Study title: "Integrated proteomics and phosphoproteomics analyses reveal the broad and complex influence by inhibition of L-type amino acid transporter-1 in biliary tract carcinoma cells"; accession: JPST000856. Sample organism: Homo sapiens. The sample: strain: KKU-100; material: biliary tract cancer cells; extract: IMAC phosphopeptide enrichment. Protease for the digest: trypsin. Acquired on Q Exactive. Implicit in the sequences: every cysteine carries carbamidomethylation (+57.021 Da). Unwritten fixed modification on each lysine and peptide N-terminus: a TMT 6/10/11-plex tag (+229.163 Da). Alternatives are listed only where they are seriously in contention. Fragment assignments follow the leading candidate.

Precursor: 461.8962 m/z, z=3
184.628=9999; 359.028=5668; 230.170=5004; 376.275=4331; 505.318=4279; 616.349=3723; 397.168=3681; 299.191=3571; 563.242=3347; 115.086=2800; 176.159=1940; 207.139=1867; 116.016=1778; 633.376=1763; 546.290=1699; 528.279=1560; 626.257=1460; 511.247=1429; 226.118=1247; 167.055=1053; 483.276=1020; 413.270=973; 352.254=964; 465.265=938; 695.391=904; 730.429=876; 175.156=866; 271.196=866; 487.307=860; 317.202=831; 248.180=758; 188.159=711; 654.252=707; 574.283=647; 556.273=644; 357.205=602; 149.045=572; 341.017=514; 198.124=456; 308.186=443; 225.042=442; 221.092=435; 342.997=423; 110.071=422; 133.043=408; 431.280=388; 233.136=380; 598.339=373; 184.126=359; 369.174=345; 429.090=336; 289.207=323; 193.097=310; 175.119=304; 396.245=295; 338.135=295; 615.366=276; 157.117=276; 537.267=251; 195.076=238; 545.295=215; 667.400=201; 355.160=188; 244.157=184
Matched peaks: immonium C(cam) 133.043 | tag ion 230.170 | y2-H2O++ 244.157 | y3-H2O++ 308.186 | int(PQE) 355.160 | y4-NH3++ 357.205 | a1 369.174 | y1 376.275 | b2-H3PO4 396.245 | b1 397.168 | y2-H2O 487.307 | y2 505.318 | b3-H3PO4 556.273 | y3-H2O 615.366 | y3-NH3 616.349 | a3 626.257 | y3 633.376 | b3 654.252 | y4 730.429
Potential peptides:
#1 S[+79.9663]PCPQEK, probability 0.99
Modified residues: phosphorylation on S1; Monoisotopic mass: 1382.6671 Da; Precursor mass error: -0.2 ppm; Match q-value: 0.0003; Protein match: Serine/arginine repetitive matrix protein 2 (SRRM2, Q9UQ35); Protein positions: 1014-1020; Precursor neutral mass: 1382.667 Da